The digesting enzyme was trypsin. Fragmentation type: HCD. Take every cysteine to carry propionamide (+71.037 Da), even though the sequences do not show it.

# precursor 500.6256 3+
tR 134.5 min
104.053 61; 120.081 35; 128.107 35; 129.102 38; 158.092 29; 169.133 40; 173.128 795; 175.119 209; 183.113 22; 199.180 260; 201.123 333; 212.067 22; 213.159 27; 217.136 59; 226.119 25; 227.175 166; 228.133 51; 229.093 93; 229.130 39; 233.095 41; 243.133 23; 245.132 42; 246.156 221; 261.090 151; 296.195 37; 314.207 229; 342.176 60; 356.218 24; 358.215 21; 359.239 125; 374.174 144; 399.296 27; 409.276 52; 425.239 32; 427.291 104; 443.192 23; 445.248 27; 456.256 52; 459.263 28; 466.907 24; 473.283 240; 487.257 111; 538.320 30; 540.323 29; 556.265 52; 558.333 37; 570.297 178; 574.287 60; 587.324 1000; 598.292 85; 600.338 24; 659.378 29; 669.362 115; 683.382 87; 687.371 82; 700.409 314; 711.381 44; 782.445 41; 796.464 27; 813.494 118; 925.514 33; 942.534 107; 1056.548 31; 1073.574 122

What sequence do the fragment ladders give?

The precursor has m/z 500.6256 and charge 3+, which gives a neutral mass of 1498.855 Da.

In the y series, reading runs from the C-terminus and begins at water plus a proton (19.018):
y1 175.119: +156.101 = R
y2 246.156: +71.037 = A
y3 359.239: +113.083 = L/I
y4 473.283: +114.044 = N
y5 587.324: +114.041 = N
y6 700.409: +113.085 = L/I
y7 813.494: +113.085 = L/I
y8 942.534: +129.040 = E
y9 1073.574: +131.040 = M
From the last y ion up to MH+: 426.29 = a gap of unknown composition

b series, read from the N-terminus, beginning at a proton (1.007):
b2 201.123: +200.116 = perhaps L/I + S, or T + V (order unknown)
b3 314.207: +113.084 = L/I
b4 427.291: +113.084 = L/I
b5 558.333: +131.042 = M
b6 687.371: +129.038 = E

These steps get as far as [gap 200.116]LLMELLNNLAR, leaving the gaps open. Read L as L or I.

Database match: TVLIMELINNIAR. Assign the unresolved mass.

Gap 200.116 -> TV (200.116)
Calculated mass 1498.854 Da; observed 1498.855 Da.

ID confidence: 0.99
Annotation: {"104.053": "immonium M", "158.092": "y1-NH3", "173.128": "a2", "175.119": "y1", "183.113": "b2-H2O", "199.180": "internal-LI-CO", "201.123": "b2", "213.159": "internal-VL", "217.136": "internal-IM-CO", "227.175": "internal-LI", "228.133": "internal-IN", "229.093": "internal-NN", "229.130": "y2-NH3", "233.095": "internal-ME-CO", "243.133": "internal-EL", "245.132": "internal-IM", "246.156": "y2", "261.090": "internal-ME", "296.195": "b3-H2O", "314.207": "b3", "342.176": "internal-INN", "356.218": "internal-ELI", "358.215": "internal-LIM", "359.239": "y3", "374.174": "internal-IME", "399.296": "a4", "409.276": "b4-H2O", "427.291": "b4", "456.256": "y4-NH3", "473.283": "y4", "487.257": "internal-LIME", "540.323": "b5-H2O", "558.333": "b5", "570.297": "y5-NH3", "587.324": "y5", "659.378": "a6", "669.362": "b6-H2O", "683.382": "y6-NH3", "687.371": "b6", "700.409": "y6", "782.445": "b7-H2O", "796.464": "y7-NH3", "813.494": "y7", "925.514": "y8-NH3", "942.534": "y8", "1056.548": "y9-NH3", "1073.574": "y9"}